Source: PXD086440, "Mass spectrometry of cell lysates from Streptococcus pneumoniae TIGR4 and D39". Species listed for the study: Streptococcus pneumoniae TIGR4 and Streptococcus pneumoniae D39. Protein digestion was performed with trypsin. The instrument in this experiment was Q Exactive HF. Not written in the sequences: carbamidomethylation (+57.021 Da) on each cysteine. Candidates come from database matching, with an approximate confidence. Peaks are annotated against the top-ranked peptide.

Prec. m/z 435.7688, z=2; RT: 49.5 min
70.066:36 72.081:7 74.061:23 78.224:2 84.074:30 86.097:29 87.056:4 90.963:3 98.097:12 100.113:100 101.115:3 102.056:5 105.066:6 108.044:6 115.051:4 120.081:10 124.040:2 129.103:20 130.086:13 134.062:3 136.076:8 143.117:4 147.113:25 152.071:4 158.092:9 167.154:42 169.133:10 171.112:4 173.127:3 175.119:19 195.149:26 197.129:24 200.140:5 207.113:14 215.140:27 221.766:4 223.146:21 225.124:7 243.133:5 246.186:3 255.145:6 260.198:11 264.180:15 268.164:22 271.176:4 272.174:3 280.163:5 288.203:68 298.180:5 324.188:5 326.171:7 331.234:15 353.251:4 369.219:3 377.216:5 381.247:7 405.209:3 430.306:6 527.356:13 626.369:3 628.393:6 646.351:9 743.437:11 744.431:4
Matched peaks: 147.113 (y1), 260.198 (y2), 331.234 (y3), 430.306 (y4), 527.356 (y5), 264.180 (y5²⁺), 628.393 (y6), 243.133 (b2), 129.103 (y1-H2O), 130.086 (y1-NH3), 225.124 (b2-H2O), 326.171 (b3-H2O), 102.056 (a1), 215.140 (a2), 268.164 (internal-PVA), 70.066 (Imm-P), 72.081 (Imm-V), 74.061 (Imm-T), 86.097 (Imm-L/I)
Suggested sequence: ELTPVAIK [0.99]
Calculated monoisotopic mass: 869.5222 Da
Matched intensity: 36%
Bonds covered: 6 of 7
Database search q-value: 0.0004
Protein: Glutathione-disulfide reductase (gor, A0A0H2ZQK4)
Protein positions: 307-314
Stretches of unproven order: E1-L2